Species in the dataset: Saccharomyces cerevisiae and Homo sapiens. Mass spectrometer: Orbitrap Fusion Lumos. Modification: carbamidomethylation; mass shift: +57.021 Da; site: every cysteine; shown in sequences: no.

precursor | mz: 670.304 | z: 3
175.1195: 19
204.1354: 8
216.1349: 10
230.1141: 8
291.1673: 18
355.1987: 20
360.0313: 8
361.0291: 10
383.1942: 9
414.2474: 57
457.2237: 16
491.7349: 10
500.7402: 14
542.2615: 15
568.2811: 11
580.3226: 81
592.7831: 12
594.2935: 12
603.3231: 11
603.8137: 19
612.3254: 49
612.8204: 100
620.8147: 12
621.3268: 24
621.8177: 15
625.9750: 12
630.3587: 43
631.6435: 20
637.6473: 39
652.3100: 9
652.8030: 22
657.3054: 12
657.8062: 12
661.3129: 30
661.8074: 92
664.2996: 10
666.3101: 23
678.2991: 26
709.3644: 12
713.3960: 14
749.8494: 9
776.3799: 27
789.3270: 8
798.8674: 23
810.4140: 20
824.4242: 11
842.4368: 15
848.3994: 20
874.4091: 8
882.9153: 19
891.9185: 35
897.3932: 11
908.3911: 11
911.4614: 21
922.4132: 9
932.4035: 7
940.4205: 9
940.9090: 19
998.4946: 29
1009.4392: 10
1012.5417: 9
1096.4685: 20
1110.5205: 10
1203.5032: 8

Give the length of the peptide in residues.
Its length is 19 residues.

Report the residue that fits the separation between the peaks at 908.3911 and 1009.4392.
For a gap of 101.0481, the match is threonine (T), with residue mass 101.0477.

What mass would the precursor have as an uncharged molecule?
The value is 2007.890 Da, the product of (m/z − 1.00728) and 3.

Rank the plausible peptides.
* KSVSSASEHSTTEPS[Phospho]PAAR - secure

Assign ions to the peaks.
580.3226 = y6-H3PO4 | 414.2474 = y4 | 637.6473 = p-H3PO4 3+ | 891.9185 = y18-H3PO4 2+ | 998.4946 = y10-H3PO4 | 776.3799 = b8 | 678.2991 = y6 | 666.3101 = b13 2+ | 798.8674 = y16-H3PO4 2+ | 911.4614 = y9-H3PO4 | 848.3994 = y17-H3PO4 2+ | 810.4140 = y8-H3PO4 | 1096.4685 = y10 | 175.1195 = y1 | 940.9090 = y18 2+ | 457.2237 = b9 2+ | 542.2615 = b11-H2O 2+ | 500.7402 = b10 2+ | 657.8062 = b13-H2O 2+ M+1 | 709.3644 = y7-H3PO4 | 592.7831 = b12-H2O 2+ | 657.3054 = b13-H2O 2+ | 908.3911 = y8 | 897.3932 = y17 2+ | 568.2811 = y11-H3PO4 2+ | 216.1349 = b2 | 491.7349 = b10-H2O 2+ | 1009.4392 = y9 | 664.2996 = p-H2O 3+ | 789.3270 = y7-H2O | 932.4035 = y18-NH3 2+